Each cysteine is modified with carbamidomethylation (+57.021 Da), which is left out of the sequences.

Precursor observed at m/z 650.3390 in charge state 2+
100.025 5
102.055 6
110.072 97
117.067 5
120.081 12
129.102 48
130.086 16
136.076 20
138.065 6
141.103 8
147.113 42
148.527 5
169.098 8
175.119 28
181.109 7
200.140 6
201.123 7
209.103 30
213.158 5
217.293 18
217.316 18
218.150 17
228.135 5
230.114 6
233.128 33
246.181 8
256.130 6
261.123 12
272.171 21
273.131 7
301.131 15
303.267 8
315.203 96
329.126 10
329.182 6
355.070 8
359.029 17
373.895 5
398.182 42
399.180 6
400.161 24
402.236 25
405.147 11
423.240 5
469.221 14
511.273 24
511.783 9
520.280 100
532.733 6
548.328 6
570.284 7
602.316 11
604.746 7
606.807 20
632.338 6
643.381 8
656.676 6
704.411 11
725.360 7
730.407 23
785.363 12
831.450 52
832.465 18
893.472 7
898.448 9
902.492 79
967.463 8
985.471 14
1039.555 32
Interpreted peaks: y1 +K = 147.113; y2 +A = 218.150; y3 +P = 315.203; y4 +S = 402.236; y7 +GAL = 643.381; y8 +S = 730.407; y9 +T = 831.450; y10 +A = 902.492; y11 +H = 1039.555; y11++ = 520.280; b2 +PY = 261.123; b3 +H = 398.182; b4 +A = 469.221; b8 = 785.363; b9 +L = 898.448; b10 +S = 985.471; y1-H2O = 129.102; y1-NH3 = 130.086; y2-H2O = 200.140; y2-NH3 = 201.123; y11-H2O++ = 511.273; b10-H2O = 967.463; a2 = 233.128; int. PA-CO = 141.103; int. PA = 169.098; int. HA-CO = 181.109; int. HA = 209.103; int. SPA = 256.130; int. YH = 301.131; int. SGAL = 329.182; H immonium = 110.072; Y immonium = 136.076
Matches:
#1 PYHATSGALSPAK (confidence 99%)
Modifications: none
Calculated monoisotopic mass: 1298.6619 Da
Mass error: +1.2 ppm
Cleavages seen: 10 of 12
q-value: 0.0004
Source protein: Gap junction alpha-1 protein (GJA1, P17302)
Protein positions: 246-258
Observed mass: 1298.663 Da

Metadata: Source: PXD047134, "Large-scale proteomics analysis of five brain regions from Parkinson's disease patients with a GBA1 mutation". Sample: Homo sapiens. Sample details: material: brain tissue; clinical group: control. The digest was prepared with trypsin. Acquisition: HCD on Q Exactive HF.